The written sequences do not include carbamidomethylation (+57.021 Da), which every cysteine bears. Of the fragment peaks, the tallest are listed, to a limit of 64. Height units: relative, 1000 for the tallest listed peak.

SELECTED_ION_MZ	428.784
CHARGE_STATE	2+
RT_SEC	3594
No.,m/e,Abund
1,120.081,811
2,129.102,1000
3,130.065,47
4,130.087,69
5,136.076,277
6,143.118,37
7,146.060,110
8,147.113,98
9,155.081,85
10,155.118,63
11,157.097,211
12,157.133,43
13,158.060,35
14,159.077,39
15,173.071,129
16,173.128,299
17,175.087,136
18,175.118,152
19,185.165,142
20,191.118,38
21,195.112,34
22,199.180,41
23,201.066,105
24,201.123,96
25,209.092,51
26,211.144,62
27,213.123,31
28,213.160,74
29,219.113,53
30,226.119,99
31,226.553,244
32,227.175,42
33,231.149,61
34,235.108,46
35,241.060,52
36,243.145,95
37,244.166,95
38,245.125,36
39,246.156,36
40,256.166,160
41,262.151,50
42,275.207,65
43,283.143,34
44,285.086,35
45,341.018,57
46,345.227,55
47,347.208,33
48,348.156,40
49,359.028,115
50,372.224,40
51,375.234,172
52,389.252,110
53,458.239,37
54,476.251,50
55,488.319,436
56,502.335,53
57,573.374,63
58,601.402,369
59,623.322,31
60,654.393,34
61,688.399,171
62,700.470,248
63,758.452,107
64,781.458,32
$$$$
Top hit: GVVLLISR (confident)
Formula: C39H73N11O10
Calculated mass: 855.5542 Da
Intensity explained: 36%
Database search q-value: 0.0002
Order not fixed by the main ion series: G1-V2
Fragment annotation:
a2: 129.10
y4: 488.32
y5: 601.40
y6: 700.47
b2: 157.10
y3: 375.23
b3: 256.17
y1: 175.12
y2: 262.15
y2-NH3: 245.13

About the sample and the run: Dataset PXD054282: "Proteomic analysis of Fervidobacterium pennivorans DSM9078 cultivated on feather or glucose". The sample was taken from Fervidobacterium pennivorans DSM 9078. Conditions of this sample: strain: DSM 9078; genome: CP003260. The sample was digested using trypsin. The mass spectrometer was Orbitrap Exploris 480.